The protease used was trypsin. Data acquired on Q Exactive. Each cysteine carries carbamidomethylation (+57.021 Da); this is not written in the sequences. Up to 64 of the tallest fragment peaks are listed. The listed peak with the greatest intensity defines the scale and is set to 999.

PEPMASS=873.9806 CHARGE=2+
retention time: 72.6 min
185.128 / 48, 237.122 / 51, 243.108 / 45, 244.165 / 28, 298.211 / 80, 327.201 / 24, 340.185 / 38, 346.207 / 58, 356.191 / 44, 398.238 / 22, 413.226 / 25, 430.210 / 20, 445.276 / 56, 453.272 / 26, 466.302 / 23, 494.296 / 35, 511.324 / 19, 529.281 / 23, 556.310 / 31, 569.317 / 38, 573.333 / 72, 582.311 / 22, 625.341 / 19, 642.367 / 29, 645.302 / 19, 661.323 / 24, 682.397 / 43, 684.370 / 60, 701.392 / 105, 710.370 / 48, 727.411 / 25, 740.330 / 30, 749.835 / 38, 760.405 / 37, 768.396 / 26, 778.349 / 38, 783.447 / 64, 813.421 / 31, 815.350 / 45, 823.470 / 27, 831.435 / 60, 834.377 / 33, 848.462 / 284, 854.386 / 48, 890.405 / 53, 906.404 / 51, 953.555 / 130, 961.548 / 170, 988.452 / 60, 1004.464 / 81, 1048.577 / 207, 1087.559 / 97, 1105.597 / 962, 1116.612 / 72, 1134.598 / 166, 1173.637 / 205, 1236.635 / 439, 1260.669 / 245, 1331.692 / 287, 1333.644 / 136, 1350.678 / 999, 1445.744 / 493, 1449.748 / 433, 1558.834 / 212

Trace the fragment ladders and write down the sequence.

The 2+ precursor at m/z 873.9806 corresponds to a neutral mass of 1745.947 Da.

y series, read from the C-terminus, beginning at water plus a proton (19.018):
y(n) 346.207: +327.189 = a stretch of undetermined residues
y(n) 445.276: +99.069 = V
y(n) 573.333: +128.057 = Q
y(n) 701.392: +128.059 = Q
y(n) 848.462: +147.070 = F
y(n) 961.548: +113.086 = L/I
y(n) 1048.577: +87.029 = S
y(n) 1105.597: +57.020 = G
y(n) 1236.635: +131.038 = M
y(n) 1350.678: +114.043 = N
y(n) 1449.748: +99.070 = V
Last y -> MH+ (whole peptide): 297.21 = a stretch of undetermined residues

b series, N-terminal end first, starting from the mass of a proton (1.007):
b2 185.128: +184.121 = a mass that would fit A + L/I
b3 298.211: +113.083 = L/I
b5 511.324: +213.113 = a mass that would fit G + R, or N + V
b6 642.367: +131.043 = M

These steps get as far as <184.121>LVNMGSLFQQV<327.189>, leaving the gaps open. I and L are not distinguished.

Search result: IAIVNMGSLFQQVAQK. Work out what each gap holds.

184.121 = IA (calculated 184.121)
327.189 = AQK (calculated 327.191)
Whole peptide: calculated 1745.950 Da, measured 1745.947.

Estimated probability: 99%
Fragment assignments: y3 346.207 | y4 445.276 | y5 573.333 | y6 701.392 | y7 848.462 | y8 961.548 | y9 1048.577 | y10 1105.597 | y11 1236.635 | y12 1350.678 | y13 1449.748 | b2 185.128 | b3 298.211 | b5 511.324 | b6 642.367 | y5-NH3 556.310 | y6-NH3 684.370 | y7-NH3 831.435 | y12-NH3 1333.644 | b5-NH3 494.296 | b6-NH3 625.341 | internal-IVN 327.201 | internal-QQV 356.191 | internal-AIVN 398.238